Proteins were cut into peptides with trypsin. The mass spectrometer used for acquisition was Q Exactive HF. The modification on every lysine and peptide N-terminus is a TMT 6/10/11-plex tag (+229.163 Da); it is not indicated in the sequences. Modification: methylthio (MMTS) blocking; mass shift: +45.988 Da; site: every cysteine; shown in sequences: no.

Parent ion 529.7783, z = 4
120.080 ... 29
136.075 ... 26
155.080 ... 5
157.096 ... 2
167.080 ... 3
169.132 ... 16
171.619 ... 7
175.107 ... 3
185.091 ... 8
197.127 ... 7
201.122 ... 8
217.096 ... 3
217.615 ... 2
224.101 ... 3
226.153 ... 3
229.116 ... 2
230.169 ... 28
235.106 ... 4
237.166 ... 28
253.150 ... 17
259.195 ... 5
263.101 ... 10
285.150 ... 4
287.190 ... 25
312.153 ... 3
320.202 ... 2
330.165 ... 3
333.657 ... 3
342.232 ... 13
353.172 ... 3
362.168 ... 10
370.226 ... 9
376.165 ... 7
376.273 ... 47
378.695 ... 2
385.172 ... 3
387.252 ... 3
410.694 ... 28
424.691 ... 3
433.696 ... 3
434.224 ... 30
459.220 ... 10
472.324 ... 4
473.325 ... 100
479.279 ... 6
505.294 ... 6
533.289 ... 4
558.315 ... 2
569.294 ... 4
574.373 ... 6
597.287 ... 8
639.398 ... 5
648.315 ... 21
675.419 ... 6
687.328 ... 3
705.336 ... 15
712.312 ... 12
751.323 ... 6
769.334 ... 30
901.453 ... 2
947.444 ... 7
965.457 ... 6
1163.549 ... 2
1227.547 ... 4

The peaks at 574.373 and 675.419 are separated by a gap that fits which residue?
Delta = 101.046; match: threonine (T) (residue mass 101.048).

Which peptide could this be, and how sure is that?
GM[+15.9949]YDGPVFDLTTTPK [0.99]

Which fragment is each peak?
473.325 y2 | 376.273 y1 | 769.334 b5 | 434.224 b2 | 120.080 immonium F | 237.166 y2^2 | 230.169 whole tag | 136.075 immonium Y | 287.190 b1 | 648.315 b4-64 | 169.132 int. PV-28 | 705.336 b5-64 | 712.312 b4 | 263.101 int. FD | 459.220 int. PVFD | 362.168 int. VFD | 370.226 b2-64 | 597.287 b3 | 201.122 int. DL-28 | 197.127 int. PV | 947.444 b7-18 | 965.457 b7 | 751.323 b5-18 | 574.373 y3 | 675.419 y4 | 155.080 int. GP | 259.195 a1 | 1227.547 b9 | 533.289 b3-64 | 235.106 int. FD-28 | 569.294 a3 | 330.165 int. DLT | 312.153 int. DLT-18 | 229.116 int. DL | 1163.549 b9-64 | 901.453 b7-64